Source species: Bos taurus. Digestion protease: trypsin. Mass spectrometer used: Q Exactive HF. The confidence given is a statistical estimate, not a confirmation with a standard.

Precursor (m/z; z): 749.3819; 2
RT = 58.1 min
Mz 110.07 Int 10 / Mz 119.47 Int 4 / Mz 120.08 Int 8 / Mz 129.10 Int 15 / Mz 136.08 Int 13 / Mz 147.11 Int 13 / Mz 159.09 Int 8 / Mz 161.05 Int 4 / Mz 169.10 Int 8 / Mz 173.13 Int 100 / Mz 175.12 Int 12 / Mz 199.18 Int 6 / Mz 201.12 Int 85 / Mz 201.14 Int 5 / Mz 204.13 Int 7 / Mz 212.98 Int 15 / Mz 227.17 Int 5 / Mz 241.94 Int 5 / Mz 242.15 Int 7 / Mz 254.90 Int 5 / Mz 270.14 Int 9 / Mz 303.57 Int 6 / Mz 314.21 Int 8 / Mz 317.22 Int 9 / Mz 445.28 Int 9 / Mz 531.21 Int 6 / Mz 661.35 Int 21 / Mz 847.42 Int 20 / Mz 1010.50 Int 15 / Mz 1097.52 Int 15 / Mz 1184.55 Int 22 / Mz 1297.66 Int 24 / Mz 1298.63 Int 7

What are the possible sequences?
TVLSSYWSEQLGK
Reliability: 99%

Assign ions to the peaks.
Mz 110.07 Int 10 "?" / Mz 119.47 Int 4 "?" / Mz 120.08 Int 8 "?" / Mz 129.10 Int 15 "y1-18" / Mz 136.08 Int 13 "Imm-Y" / Mz 147.11 Int 13 "y1" / Mz 159.09 Int 8 "Imm-W" / Mz 161.05 Int 4 "?" / Mz 169.10 Int 8 "?" / Mz 173.13 Int 100 "a2" / Mz 175.12 Int 12 "?" / Mz 199.18 Int 6 "?" / Mz 201.12 Int 85 "b2" / Mz 201.14 Int 5 "?" / Mz 204.13 Int 7 "y2" / Mz 212.98 Int 15 "?" / Mz 227.17 Int 5 "?" / Mz 241.94 Int 5 "?" / Mz 242.15 Int 7 "int(QL)" / Mz 254.90 Int 5 "?" / Mz 270.14 Int 9 "?" / Mz 303.57 Int 6 "?" / Mz 314.21 Int 8 "b3" / Mz 317.22 Int 9 "y3" / Mz 445.28 Int 9 "y4" / Mz 531.21 Int 6 "int(WSEQ)" / Mz 661.35 Int 21 "y6" / Mz 847.42 Int 20 "y7" / Mz 1010.50 Int 15 "y8" / Mz 1097.52 Int 15 "y9" / Mz 1184.55 Int 22 "y10" / Mz 1297.66 Int 24 "y11" / Mz 1298.63 Int 7 "?"

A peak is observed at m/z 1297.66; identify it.
Peak m/z 1297.66 -> y11: the last 11 residues (LSSYWSEQLGK), charge 1+.

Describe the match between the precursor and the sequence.
Calculated m/z 749.3828 implies an error of -1.2 ppm.